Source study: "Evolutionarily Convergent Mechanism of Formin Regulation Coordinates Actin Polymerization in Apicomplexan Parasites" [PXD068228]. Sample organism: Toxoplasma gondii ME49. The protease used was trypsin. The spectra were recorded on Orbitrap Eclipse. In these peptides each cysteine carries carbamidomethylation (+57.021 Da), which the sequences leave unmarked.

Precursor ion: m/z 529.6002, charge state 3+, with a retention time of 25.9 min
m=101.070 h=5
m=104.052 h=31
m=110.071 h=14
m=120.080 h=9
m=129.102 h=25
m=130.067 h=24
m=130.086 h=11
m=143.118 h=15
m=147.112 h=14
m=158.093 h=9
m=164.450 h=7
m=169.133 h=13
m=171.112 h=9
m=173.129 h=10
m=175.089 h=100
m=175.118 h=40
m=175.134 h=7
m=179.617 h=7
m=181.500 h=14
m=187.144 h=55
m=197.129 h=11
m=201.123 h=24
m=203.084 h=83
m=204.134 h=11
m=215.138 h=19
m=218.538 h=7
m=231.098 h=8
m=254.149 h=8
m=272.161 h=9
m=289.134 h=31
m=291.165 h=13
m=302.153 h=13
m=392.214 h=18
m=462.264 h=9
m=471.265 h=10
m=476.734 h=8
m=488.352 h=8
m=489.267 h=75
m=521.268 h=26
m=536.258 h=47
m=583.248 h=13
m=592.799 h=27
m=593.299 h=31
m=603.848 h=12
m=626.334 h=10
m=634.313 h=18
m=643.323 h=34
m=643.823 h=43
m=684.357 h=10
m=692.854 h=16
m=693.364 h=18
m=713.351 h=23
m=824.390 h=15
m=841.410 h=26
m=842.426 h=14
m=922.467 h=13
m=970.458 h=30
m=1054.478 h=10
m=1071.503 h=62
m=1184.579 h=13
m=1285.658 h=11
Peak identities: {"y1": 147.11, "y2": 204.13, "y3": 291.17, "y4": 392.21, "y5": 489.27, "y7": 713.35, "y8": 841.41, "y9": 970.46, "y10": 1071.50, "y10 2+": 536.26, "y11": 1184.58, "y11 2+": 592.80, "y12 2+": 643.32, "y13 2+": 692.85, "b2": 203.08, "b3": 302.15, "y1-H2O": 129.10, "y1-NH3": 130.09, "y8-NH3": 824.39, "y9-H2O 2+": 476.73, "y10-NH3": 1054.48, "y12-H2O 2+": 634.31, "a2": 175.09, "internal-AV-CO": 143.12, "internal-AV": 171.11, "internal-VT-CO": 173.13, "internal-TL-CO": 187.14, "internal-TL-H2O": 197.13, "internal-VT": 201.12, "internal-TL": 215.14, "internal-TE": 231.10, "internal-AVT-H2O": 254.15, "internal-AVT": 272.16, "immonium Q": 101.07, "immonium M": 104.05, "immonium H": 110.07, "y11 2+ isotope": 593.30, "y12 2+ isotope": 643.82}
Likeliest peptide: MAVTLTEQSHPTSGK
Chance of being right: 99%
Modified residues: none; Chemical formula: C66H111N19O24S; Calculated monoisotopic mass: 1585.7770 Da; Precursor error: +1.1 ppm; Intensity explained: 75%; Cleavages seen: 12 of 14; Precursor neutral mass: 1585.779 Da